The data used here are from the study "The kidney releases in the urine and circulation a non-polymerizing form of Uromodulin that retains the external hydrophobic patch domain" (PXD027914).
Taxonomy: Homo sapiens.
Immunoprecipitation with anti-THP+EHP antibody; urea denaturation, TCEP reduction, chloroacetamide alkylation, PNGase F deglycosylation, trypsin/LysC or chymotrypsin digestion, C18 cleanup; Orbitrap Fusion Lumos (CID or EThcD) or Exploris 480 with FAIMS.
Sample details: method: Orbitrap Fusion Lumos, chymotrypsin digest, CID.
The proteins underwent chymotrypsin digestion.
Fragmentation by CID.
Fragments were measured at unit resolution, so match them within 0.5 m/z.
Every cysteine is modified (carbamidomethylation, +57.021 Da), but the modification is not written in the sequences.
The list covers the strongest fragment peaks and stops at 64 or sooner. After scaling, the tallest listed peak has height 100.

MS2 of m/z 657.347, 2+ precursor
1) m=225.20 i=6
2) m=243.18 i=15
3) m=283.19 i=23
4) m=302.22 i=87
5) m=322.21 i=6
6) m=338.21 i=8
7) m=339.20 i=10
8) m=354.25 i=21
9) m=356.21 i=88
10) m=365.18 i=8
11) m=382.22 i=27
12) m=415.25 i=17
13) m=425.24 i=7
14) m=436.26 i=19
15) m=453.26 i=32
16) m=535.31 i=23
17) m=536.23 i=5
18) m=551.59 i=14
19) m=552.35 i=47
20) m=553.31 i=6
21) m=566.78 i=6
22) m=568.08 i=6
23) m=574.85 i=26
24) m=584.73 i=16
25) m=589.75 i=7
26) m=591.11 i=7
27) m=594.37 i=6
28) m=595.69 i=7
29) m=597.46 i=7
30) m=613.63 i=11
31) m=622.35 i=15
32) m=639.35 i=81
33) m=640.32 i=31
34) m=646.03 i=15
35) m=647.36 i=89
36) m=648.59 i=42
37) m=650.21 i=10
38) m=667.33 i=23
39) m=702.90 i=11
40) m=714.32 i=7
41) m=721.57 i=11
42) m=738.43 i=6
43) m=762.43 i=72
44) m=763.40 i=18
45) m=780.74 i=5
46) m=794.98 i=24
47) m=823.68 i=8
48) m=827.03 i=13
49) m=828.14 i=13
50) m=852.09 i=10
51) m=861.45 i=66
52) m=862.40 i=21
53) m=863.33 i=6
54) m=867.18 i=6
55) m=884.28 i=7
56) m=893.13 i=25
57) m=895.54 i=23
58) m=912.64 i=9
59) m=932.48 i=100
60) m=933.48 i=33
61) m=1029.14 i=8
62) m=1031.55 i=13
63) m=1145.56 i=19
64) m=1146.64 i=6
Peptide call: PANVAVDPVERF
Probability: 0.99
Competing matches: none
Theoretical neutral mass: 1312.6776 Da
Bond coverage: 8 of 11
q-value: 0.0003
Source protein: Pro-epidermal growth factor (EGF, P01133)
Taxon: Homo sapiens
Order not shown by the fragments: P1-A2, P8-E10
Annotated peaks: {"283.19": "b3", "322.21": "y2", "354.25": "a4", "365.18": "b4-NH3", "382.22": "b4", "425.24": "a5", "436.26": "b5-NH3", "453.26": "b5", "535.31": "b6-NH3", "536.23": "b6-NH3 isotope", "552.35": "b6", "553.31": "b6 isotope", "574.85": "b11++", "647.36": "y5", "667.33": "b7", "762.43": "y6", "763.40": "y6 isotope", "861.45": "y7", "862.40": "y7 isotope", "932.48": "y8", "933.48": "y8 isotope", "1031.55": "y9", "1145.56": "y10", "1146.64": "y10 isotope"}